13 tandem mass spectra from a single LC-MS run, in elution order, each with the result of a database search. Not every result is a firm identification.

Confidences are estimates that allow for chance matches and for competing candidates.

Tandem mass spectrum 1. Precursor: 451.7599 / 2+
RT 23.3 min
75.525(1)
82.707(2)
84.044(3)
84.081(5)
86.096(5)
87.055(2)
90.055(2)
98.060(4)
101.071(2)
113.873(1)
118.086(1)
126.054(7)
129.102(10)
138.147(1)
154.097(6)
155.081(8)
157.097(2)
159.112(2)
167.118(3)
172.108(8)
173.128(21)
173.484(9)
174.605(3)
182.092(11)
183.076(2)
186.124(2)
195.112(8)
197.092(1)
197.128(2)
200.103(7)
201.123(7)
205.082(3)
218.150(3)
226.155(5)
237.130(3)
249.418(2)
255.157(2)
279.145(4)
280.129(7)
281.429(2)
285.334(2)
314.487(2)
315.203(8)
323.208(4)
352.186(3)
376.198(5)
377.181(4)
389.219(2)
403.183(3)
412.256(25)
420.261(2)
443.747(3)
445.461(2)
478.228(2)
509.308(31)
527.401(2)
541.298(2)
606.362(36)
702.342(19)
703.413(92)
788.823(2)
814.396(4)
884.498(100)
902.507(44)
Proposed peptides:
1. QAPPPPPKA (near certain)
Theoretical neutral mass: 901.5022 Da; Precursor mass error: +3.4 ppm; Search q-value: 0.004
Annotated peaks: Q-NH3 immonium at 84.04, K-NH3 immonium at 84.08, y1+ at 90.06, a1+ at 101.07, internal PP-CO at 167.12, a2+ at 172.11, b2-H2O+ at 182.09, b2-NH3+ at 183.08, internal PP at 195.11, b2+ at 200.10, y2-NH3+ at 201.12, y2+ at 218.15, internal PK at 226.16, y5++ at 255.16, b3-H2O+ at 279.15, b3-NH3+ at 280.13, y3+ at 315.20, internal PPK at 323.21, b4-H2O+ at 376.20, b4-NH3+ at 377.18, internal PPPP at 389.22, y4+ at 412.26, internal PPPK at 420.26, y5+ at 509.31, y6+ at 606.36, y7+ at 703.41, p+ at 902.51

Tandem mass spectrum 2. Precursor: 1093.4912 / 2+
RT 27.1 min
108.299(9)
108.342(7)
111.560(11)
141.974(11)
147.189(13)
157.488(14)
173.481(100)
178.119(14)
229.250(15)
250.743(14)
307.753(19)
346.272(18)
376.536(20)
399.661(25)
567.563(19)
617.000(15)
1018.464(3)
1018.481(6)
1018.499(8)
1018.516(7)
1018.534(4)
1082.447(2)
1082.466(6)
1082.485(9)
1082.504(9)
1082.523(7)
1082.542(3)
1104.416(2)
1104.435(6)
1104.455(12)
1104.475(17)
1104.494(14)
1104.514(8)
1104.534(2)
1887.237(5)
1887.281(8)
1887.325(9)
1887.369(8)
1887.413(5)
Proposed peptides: none found

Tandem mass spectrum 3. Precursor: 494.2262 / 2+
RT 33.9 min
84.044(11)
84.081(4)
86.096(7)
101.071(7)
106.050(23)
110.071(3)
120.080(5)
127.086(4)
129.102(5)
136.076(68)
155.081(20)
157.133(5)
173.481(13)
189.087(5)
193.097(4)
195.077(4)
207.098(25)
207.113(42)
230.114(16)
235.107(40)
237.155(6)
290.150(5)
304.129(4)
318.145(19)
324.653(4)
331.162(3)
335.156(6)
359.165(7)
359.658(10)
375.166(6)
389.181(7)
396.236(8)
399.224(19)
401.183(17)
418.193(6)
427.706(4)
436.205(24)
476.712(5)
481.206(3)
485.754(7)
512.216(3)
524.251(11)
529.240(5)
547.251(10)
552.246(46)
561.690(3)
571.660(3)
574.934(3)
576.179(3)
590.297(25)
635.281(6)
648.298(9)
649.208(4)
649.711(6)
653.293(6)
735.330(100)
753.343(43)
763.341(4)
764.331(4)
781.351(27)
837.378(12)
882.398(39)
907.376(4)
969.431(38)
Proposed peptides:
1. YAPGYTQTS (very likely)
Theoretical neutral mass: 986.4345 Da; Precursor mass error: +3.4 ppm; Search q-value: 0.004
Annotated peaks: Q-NH3 immonium at 84.04, Q immonium at 101.07, y1+ at 106.05, internal PG-CO at 127.09, Y immonium at 136.08, internal PG at 155.08, y2-H2O+ at 189.09, y2+ at 207.10, a2+ at 207.11, internal TQ at 230.11, b2+ at 235.11, internal PGY at 318.15, internal TQT at 331.16, y3+ at 335.16, b4+ at 389.18, y4-H2O+ at 418.19, y4+ at 436.21, a5+ at 524.25, internal PGYTQ at 547.25, b5+ at 552.25, b6-H2O+ at 635.28, internal PGYTQT at 648.30, b6+ at 653.29, y7-H2O+ at 735.33, y7+ at 753.34, b7-H2O+ at 763.34, b7-NH3+ at 764.33, b7+ at 781.35, b8+ at 882.40

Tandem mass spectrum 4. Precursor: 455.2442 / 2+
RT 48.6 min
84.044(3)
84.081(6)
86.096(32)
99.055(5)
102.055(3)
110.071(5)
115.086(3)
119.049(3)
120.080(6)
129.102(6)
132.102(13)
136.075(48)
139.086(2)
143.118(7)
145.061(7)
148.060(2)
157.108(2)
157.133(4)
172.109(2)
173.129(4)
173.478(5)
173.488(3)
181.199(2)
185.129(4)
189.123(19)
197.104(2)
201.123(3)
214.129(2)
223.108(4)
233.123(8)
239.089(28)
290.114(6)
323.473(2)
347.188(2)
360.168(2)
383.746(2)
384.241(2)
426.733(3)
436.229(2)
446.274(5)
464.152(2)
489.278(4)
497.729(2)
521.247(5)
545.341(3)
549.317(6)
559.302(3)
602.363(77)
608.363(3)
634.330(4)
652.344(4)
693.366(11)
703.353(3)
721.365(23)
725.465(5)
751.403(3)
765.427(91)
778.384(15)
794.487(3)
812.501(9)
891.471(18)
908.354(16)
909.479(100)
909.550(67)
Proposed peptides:
1. GSYGRSLGL (near certain)
Theoretical neutral mass: 908.4716 Da; Precursor mass error: +2.5 ppm; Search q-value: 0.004
Annotated peaks: L/I immonium at 86.10, y1+ at 132.10, Y immonium at 136.08, b2+ at 145.06, internal SL-CO at 173.13, y2+ at 189.12, internal SL at 201.12, internal GR at 214.13, b3-H2O+ at 290.11, y8++ at 426.73, b5+ at 521.25, y5+ at 545.34, y6+ at 602.36, a7+ at 693.37, b7-H2O+ at 703.35, b7+ at 721.37, y7+ at 765.43, b8+ at 778.38, p+ at 909.48

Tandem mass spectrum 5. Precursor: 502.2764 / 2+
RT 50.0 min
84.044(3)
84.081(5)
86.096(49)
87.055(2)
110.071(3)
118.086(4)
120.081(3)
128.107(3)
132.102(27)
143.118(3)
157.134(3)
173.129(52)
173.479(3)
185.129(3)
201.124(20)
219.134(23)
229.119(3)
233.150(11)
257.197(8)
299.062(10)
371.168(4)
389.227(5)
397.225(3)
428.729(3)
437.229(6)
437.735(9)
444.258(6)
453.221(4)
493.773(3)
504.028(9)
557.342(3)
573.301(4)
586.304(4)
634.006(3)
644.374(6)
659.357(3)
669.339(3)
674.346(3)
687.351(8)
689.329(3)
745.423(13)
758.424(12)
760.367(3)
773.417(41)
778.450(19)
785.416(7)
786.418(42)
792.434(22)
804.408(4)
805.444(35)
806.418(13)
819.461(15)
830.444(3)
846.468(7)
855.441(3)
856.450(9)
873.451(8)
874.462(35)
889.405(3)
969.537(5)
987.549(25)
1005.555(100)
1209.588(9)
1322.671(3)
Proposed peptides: no reliable match

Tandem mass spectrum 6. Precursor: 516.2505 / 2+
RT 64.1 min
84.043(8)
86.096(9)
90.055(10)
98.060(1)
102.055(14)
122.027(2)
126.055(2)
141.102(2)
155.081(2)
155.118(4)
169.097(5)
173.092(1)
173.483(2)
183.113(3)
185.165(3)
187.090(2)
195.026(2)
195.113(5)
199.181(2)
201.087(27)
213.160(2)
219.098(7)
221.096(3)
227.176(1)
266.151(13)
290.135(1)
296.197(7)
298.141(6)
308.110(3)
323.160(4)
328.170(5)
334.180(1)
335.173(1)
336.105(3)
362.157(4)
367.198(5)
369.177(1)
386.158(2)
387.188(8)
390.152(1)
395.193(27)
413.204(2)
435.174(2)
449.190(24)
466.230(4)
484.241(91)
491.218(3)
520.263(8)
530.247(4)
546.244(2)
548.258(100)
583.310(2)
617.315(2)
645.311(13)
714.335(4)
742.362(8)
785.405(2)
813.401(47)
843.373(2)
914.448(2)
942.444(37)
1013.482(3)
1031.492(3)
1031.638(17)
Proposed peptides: no confident match

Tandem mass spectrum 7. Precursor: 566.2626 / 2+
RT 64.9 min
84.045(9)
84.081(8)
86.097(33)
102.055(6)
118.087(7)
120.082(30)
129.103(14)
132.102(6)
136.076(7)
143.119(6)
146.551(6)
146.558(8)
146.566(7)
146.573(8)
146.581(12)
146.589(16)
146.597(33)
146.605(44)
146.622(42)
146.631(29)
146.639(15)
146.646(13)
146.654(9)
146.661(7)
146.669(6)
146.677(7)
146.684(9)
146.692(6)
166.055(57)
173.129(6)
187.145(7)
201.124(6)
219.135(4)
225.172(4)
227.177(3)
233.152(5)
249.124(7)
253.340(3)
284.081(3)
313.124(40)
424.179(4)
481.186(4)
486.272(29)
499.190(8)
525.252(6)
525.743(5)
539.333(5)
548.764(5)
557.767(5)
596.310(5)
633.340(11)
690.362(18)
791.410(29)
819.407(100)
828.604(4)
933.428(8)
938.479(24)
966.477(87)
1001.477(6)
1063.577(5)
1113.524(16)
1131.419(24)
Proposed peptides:
1. RITDFGEFM(+15.99) (very likely)
Theoretical neutral mass: 1130.5066 Da; Precursor mass error: +3.5 ppm; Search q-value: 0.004
Annotated peaks: E-H2O immonium at 84.05, L/I immonium at 86.10, E immonium at 102.06, F immonium at 120.08, y1+ at 166.06, y2-CH4SO+ at 249.12, y2+ at 313.12, b4+ at 486.27, y4+ at 499.19, b5+ at 633.34, b6+ at 690.36, a7+ at 791.41, b7+ at 819.41, a8+ at 938.48, b8+ at 966.48

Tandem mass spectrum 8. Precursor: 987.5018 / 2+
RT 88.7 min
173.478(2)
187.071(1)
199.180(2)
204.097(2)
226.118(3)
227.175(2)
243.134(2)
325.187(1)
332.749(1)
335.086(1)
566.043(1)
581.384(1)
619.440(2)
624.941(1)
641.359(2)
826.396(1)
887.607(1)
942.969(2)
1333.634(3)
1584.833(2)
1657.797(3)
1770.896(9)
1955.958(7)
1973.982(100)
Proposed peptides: no confident match

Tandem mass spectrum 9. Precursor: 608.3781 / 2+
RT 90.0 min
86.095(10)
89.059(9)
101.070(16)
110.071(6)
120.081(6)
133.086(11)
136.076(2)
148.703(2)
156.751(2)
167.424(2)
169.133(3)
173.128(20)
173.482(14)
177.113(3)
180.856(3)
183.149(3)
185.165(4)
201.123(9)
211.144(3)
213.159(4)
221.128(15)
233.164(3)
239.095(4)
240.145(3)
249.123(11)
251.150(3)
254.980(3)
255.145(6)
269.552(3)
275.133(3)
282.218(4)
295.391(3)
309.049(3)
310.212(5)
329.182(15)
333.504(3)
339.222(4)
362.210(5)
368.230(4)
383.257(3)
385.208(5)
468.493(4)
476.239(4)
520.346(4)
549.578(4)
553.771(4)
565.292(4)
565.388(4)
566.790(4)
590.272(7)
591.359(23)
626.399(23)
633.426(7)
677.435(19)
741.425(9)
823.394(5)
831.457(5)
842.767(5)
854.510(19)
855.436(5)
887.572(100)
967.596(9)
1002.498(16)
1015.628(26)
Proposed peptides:
1. SLQPLPVILHV (very likely)
Theoretical neutral mass: 1214.7387 Da; Precursor mass error: +2.4 ppm; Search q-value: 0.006
Annotated peaks: L/I immonium at 86.10, Q immonium at 101.07, H immonium at 110.07, a2+ at 173.13, internal PL-CO at 183.15, internal VI-CO at 185.17, b2+ at 201.12, internal PL at 211.14, internal VI at 213.16, internal LH at 251.15, y2+ at 255.15, internal LPV at 310.21, b3+ at 329.18, y6++ at 339.22, y3+ at 368.23, internal PLPVI at 520.35, y6+ at 677.44, y8+ at 887.57, y9+ at 1015.63

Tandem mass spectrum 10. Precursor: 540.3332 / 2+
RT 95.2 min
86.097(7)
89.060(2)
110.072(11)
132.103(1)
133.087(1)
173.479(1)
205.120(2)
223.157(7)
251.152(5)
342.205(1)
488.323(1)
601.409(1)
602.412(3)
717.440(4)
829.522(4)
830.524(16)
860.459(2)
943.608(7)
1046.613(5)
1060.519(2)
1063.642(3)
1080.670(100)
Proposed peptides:
1. HLDLLSLRL (likely)
2. HLEVVLRTL (long shot)
Another sequence also explains some of the peaks.
Annotated peaks, taking the likeliest candidate: L/I immonium at 86.10, H immonium at 110.07, y1+ at 132.10, a2+ at 223.16, b2+ at 251.15, y4+ at 488.32, y5+ at 601.41, y7+ at 829.52

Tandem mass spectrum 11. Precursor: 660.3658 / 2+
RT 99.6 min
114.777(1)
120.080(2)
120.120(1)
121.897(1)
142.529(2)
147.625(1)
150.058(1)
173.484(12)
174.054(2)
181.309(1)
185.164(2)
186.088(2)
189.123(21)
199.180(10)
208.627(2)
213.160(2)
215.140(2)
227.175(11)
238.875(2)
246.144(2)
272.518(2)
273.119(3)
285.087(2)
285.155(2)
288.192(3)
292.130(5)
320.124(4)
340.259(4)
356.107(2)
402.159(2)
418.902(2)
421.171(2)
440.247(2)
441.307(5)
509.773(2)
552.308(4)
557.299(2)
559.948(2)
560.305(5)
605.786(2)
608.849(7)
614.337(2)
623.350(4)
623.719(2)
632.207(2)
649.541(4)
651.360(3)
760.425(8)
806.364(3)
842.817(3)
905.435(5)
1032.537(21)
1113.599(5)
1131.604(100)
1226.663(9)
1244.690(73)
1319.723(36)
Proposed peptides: unassigned

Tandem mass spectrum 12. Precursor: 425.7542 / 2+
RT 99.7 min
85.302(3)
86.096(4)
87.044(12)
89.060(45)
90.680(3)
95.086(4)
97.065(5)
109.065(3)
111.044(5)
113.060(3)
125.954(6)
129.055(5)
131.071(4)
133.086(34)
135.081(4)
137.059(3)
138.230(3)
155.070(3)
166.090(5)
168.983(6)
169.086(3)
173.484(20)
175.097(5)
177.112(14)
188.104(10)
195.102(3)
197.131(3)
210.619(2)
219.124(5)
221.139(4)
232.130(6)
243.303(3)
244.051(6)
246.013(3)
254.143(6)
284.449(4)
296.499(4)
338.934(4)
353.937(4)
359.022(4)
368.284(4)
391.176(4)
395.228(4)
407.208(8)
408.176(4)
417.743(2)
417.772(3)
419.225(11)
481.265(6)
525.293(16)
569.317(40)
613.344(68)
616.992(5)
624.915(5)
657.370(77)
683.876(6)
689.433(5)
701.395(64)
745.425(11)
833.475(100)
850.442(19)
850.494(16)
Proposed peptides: no confident match

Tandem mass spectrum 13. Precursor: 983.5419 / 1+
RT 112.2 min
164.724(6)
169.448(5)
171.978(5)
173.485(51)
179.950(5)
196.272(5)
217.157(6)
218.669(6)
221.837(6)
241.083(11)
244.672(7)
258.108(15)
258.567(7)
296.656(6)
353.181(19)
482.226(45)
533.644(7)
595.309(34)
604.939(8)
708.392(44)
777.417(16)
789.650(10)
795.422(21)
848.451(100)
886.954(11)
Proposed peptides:
1. (-17.03)-QLQELLSAV (very likely)
Theoretical neutral mass: 982.5335 Da; Precursor mass error: +1.1 ppm; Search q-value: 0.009
Annotated peaks: internal QE at 258.11, b3+ at 353.18, b4+ at 482.23, b5+ at 595.31, b6+ at 708.39, b7-H2O+ at 777.42, b7+ at 795.42, b8-H2O+ at 848.45

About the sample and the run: The sample material stems from Homo sapiens. Recorded for this sample: run type: fraction series; strain: SK-N-MC expressing HLA-A*02:01; material: cells; health: Ewing sarcoma; treatment: untreated; extract: HLA class I peptides (bb7.2 immunoprecipitation); fraction: 8. Protease: none. The instrument was Orbitrap Fusion.